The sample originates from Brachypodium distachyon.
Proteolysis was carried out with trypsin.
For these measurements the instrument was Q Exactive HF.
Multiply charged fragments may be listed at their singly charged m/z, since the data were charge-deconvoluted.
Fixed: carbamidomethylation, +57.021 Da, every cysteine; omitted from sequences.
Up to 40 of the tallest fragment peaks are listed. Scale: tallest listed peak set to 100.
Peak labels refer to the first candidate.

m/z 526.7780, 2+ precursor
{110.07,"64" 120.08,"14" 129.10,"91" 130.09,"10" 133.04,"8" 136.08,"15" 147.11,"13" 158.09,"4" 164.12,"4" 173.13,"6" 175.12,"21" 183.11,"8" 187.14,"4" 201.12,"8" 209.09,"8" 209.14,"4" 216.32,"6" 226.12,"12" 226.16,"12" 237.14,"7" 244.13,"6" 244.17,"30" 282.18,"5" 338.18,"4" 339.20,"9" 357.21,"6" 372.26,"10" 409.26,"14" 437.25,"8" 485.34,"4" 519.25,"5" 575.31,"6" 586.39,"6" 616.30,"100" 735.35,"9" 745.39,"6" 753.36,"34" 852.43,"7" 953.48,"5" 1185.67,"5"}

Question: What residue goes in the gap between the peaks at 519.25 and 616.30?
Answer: The distance between the peaks is 97.05, which fits the residue mass of proline (P), 97.05.

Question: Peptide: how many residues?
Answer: Length: 10 residues.

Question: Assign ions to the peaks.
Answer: 175.12: y1 +R, 519.25: y5, 616.30: y6 +P, 753.36: y7 +H, 852.43: y8 +V, 953.48: y9 +T, 201.12: b2 +VT, 437.25: b4 +VH, 158.09: y1-NH3, 735.35: y7-H2O, 183.11: b2-H2O, 282.18: b3-H2O, 173.13: a2, 409.26: a4, 209.14: VH-CO internal, 237.14: VH internal, 338.18: TVH internal, 110.07: H immonium

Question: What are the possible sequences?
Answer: VTVHPSAGER (near certain)

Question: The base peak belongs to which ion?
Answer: m/z 616.30 is identified as y6, representing the last 6 residues (PSAGER), charge 1+.